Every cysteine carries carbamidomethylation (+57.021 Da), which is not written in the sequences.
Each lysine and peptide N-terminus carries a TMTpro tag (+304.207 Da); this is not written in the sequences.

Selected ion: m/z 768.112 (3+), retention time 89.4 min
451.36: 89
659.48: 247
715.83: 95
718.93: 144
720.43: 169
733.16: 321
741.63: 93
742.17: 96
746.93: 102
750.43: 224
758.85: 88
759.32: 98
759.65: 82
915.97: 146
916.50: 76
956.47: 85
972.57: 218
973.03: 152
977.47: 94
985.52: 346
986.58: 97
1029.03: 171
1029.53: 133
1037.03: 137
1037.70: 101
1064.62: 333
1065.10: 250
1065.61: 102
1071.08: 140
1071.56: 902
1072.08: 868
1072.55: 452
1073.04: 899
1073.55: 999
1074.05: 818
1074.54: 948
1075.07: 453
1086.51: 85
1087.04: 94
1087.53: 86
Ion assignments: b9²⁺ at 659.48; b4 at 720.43; y7 at 759.32; b14²⁺ at 915.97; y17²⁺ at 956.47; b15²⁺ at 972.57; b6 at 977.47; y9 at 985.52; y9 13C at 986.58; b16²⁺ at 1029.03; b17²⁺ at 1064.62; b7-NH3 at 1073.55
First choice: SLSQWALARPEVTSLLAR
Assignment confidence: 99%
Chemical formula: C97[13C]7H173N27[15N]2O29 | Calculated mass: 2301.3130 Da | Bonds covered: 9 of 17 | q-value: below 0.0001 | Source protein: N-acetyltransferase domain-containing protein (KY5_3653, A0A291QAF4) | Residues: 307-324 | Taxon: Streptomyces formicae | Observed mass: 2301.314 Da | Order taken from the database: L2-Q4, W5-A6, L7-R9, P10-E11, V12-S14

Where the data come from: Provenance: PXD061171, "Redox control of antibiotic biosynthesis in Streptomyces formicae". Sample organism: Streptomyces formicae. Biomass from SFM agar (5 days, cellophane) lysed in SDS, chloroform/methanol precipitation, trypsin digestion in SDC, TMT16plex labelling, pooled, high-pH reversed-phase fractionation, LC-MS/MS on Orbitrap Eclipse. Sample conditions: material: whole-cell biomass; medium: SFM agar; time: 5 days growth. The digesting enzyme was trypsin. Run on Orbitrap Eclipse, fragmented with CID. Fragments were measured at unit resolution, so match them within 0.5 m/z.